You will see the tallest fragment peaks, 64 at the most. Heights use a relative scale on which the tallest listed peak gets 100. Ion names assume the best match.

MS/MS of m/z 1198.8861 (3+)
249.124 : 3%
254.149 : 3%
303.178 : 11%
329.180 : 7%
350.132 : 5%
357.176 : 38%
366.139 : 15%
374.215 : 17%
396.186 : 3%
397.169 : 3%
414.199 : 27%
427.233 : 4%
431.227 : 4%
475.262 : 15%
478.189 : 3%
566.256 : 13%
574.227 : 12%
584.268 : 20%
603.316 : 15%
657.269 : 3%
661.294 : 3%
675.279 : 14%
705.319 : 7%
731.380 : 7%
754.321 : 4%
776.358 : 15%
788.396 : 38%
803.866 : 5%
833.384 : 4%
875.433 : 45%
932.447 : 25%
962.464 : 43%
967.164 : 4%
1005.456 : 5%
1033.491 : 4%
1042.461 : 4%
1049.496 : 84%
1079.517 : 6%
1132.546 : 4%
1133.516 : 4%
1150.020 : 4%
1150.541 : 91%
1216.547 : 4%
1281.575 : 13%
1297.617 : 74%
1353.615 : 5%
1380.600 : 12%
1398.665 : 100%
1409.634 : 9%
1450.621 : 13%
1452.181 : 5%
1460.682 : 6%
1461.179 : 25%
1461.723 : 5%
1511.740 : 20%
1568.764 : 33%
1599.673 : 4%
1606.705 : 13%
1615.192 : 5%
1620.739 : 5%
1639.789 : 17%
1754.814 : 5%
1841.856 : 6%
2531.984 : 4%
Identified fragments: 303.178 = y(2) | 374.215 = y(3) | 475.262 = y(4) | 603.316 = y(5) | 731.380 = y(6) | 788.396 = y(7) | 875.433 = y(8) | 962.464 = y(9) | 1049.496 = y(10) | 1150.541 = y(11) | 1297.617 = y(12) | 1398.665 = y(13) | 1511.740 = y(14) | 1568.764 = y(15) | 1639.789 = y(16) | 1754.814 = y(17) | 1841.856 = y(18) | 1460.682 = y(29)++ | 357.176 = b(3) | 414.199 = b(4) | 574.227 = b(5) | 675.279 = b(6) | 1450.621 = b(14) | 754.321 = b(15)++ | 1606.705 = b(16) | 803.866 = b(16)++ | 1042.461 = b(21)++ | 1132.546 = y(11)-H2O | 1133.516 = y(11)-NH3 | 1452.181 = y(29)-NH3++ | 396.186 = b(4)-H2O | 657.269 = b(6)-H2O | 329.180 = a(3) | 249.124 = internal TF | 350.132 = internal DYA
Peptide call: [Carbamidomethyl]-ADIGC[Carbamidomethyl]TPGSGKDYAGVFSDAGLTFTSSSGQQTAQR
Match confidence: 50%
Not ruled out: AD[Carbamidomethyl]IGC[Carbamidomethyl]TPGSGKDYAGVFSDAGLTFTSSSGQQTAQR - 20%
These differ only in where the modification sits.
Precursor neutral mass: 3593.636 Da

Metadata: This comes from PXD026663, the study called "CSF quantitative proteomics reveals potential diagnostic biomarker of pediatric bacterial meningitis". Source species: Homo sapiens. Conditions of this sample: material: cerebrospinal fluid. Digestion: trypsin. The mass spectrometer used for acquisition was Q Exactive. Charge deconvolution was applied to those fragments whose charge was readable.